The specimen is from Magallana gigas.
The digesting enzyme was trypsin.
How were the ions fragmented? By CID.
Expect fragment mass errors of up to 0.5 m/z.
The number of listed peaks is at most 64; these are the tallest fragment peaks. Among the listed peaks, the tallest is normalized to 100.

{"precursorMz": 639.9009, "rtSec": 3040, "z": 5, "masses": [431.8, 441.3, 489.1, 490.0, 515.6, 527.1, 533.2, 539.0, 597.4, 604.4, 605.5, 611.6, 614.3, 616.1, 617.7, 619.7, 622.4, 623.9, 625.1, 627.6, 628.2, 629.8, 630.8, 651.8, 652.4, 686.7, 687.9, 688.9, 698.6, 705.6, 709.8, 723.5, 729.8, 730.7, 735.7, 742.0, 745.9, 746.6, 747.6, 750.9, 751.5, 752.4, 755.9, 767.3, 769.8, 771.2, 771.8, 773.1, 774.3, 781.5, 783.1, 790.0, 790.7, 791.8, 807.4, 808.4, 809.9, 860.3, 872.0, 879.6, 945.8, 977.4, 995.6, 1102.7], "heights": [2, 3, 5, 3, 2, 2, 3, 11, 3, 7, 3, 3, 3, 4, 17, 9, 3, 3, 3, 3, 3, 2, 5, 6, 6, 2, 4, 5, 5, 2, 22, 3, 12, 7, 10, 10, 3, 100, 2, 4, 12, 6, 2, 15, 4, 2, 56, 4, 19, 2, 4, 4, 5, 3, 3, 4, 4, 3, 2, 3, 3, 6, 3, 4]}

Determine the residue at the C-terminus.
Arginine, written R.

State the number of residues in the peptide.
Residue count: 26.

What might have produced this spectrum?
#1 ITM[+15.9949]SGIHENDEPIELHDQQLQFYEHR (0.99)

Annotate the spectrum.
441.3 -> y3, 604.4 -> y4, 605.5 -> y4 isotope, 619.7 -> y14(3+) or b6, 729.8 -> b19-18(3+) or b19-17(3+), 735.7 -> b19(3+), 751.5 -> y5, 752.4 -> y5 isotope, 879.6 -> y6

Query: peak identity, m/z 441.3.
The ion y3 accounts for m/z 441.3: the last 3 residues (EHR), charge 1+.

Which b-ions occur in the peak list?
b19.

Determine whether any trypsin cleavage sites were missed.
No missed cleavages.

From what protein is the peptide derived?
NAD(+) kinase (CGI_10011101, K1QXJ1), residues 202 to 227.